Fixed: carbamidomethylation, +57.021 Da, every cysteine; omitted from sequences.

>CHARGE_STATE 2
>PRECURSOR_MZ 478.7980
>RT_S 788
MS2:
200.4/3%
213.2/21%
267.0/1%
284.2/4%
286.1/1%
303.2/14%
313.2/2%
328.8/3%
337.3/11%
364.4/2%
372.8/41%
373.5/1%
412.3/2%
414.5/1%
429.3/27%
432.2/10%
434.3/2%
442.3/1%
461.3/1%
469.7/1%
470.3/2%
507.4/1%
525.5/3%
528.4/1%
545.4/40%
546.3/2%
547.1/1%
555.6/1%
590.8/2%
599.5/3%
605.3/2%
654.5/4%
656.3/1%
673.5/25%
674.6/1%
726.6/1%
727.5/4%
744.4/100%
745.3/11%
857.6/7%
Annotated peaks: 303.2 y2 +QR | 432.2 y3 +E | 545.4 y4 +L | 673.5 y5 +K | 337.3 y5²⁺ | 744.4 y6 +A | 372.8 y6²⁺ | 857.6 y7 +I | 429.3 y7²⁺ | 213.2 b2 +VI | 284.2 b3 +A | 525.5 b5 +KL | 654.5 b6 +E | 727.5 y6-NH3 | 546.3 y4 13C | 674.6 y5 13C | 745.3 y6 13C
Interpretation: VIAKLEQR
Probability: 0.99
Monoisotopic mass: 955.5815 Da
Share of listed intensity explained: 90%
Protein's organism: Caenorhabditis elegans
Neutral mass: 955.581 Da
Order not fixed by the main ion series: Q7-R8

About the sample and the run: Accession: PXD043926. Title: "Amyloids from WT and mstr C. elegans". The sample was obtained from Caenorhabditis elegans. Recorded for this sample: strain: N2; genotype: wild type; material: whole worms; time: young adult; extract: amyloid enrichment (water-recovered, NaCl-precipitated insoluble fraction). The digestion used trypsin. Tandem mass spectra were obtained on Orbitrap Fusion Lumos by means of HCD fragmentation. The fragment scans are low resolution (about ±0.5 m/z).